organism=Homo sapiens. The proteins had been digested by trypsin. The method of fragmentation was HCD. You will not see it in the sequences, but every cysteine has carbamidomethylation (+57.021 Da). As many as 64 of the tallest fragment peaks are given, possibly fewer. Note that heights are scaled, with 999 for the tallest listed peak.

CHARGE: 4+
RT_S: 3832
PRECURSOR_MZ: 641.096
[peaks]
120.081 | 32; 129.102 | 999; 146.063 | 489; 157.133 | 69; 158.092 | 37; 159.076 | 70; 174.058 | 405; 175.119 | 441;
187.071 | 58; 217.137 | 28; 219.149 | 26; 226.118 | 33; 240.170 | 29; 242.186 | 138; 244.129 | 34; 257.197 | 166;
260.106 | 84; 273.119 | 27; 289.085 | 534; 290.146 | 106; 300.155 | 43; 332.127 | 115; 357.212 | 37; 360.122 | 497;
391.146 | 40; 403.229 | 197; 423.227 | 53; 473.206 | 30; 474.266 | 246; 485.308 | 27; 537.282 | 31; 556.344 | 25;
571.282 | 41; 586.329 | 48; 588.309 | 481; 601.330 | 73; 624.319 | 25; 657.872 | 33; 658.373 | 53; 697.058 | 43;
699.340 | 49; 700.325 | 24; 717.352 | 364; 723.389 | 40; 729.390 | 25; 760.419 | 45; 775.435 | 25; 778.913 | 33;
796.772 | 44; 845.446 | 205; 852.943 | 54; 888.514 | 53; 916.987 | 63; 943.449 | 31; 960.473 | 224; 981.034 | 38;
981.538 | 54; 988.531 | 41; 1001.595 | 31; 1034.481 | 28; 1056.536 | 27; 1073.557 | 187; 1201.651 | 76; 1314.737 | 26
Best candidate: [Acetyl]-MDAIKKKMQMLKLDKENALDR 0.50; [Acetyl]-MDAIKKKMQMLKLDKENAIDR 0.50
Measured neutral mass: 2560.355 Da
Fragment assignments for the leading candidate:
146.06	a1
158.09	y1-NH3
159.08	DA-CO internal
174.06	b1
175.12	y1
187.07	DA internal
242.19	IK internal
244.13	DK internal
257.20	KK internal
260.11	MQ internal
273.12	y2-NH3
289.09	b2
290.15	y2
300.16	DAI internal
332.13	a3
357.21	KLD internal
360.12	b3
391.15	MQM internal
403.23	y3
423.23	y7(2+)
473.21	b4
474.27	y4
485.31	KLDK internal
537.28	y9(2+)
571.28	y5-NH3
588.31	y5
601.33	y10(2+)
624.32	b10(2+)
657.87	y11(2+)
658.37	y11(2+) isotope
697.06	y17(3+)
699.34	y6-H2O
700.33	y6-NH3
717.35	y6
723.39	y12(2+)
729.39	b6
778.91	y13-NH3(2+)
796.77	y20(3+)
845.45	y7
852.94	y14(2+)
916.99	y15(2+)
943.45	y8-NH3
960.47	y8
981.03	y16(2+)
981.54	y16(2+) isotope
988.53	b8
1056.54	y9-NH3
1073.56	y9
1201.65	y10
1314.74	y11